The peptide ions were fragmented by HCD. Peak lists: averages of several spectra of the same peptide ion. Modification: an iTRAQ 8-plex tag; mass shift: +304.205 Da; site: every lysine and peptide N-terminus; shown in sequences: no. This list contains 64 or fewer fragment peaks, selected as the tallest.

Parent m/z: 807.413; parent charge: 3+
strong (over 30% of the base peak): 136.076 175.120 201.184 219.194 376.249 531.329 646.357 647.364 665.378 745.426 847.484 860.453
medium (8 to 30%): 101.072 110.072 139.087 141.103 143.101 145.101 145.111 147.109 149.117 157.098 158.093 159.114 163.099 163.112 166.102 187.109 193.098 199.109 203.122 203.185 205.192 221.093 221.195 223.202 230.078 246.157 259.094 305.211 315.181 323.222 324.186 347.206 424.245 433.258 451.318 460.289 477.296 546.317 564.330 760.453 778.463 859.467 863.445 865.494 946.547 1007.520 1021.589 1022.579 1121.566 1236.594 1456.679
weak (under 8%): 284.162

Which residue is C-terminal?
Arginine [R].

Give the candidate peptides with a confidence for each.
{"ATSTISVGYDNFDVDALTAR": "confident"}

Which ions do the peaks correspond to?
y1 (175.120) | y2 (246.157) | y3 (347.206) | y4 (460.289) | y5 (531.329) | y6 (646.357) | y7 (745.426) | y8 (860.453) | y9 (1007.520) | y10 (1121.566) | y11 (1236.594) | y13 (1456.679) | b1 (376.249) | b2 (477.296) | b3 (564.330) | b4 (665.378) | b5 (778.463) | b6 (865.494) | b8 (1021.589) | y1-NH3 (158.093) | b3-H2O (546.317) | b4-H2O (647.364) | b5-H2O (760.453) | b6-H2O (847.484) | int VG (157.098) | int SV-CO (159.114) | int SV (187.109) | int GY-CO (193.098) | int GY (221.093) | int DN (230.078) | imm Y (136.076) | whole tag (305.211) | b8 iso1 (1022.579)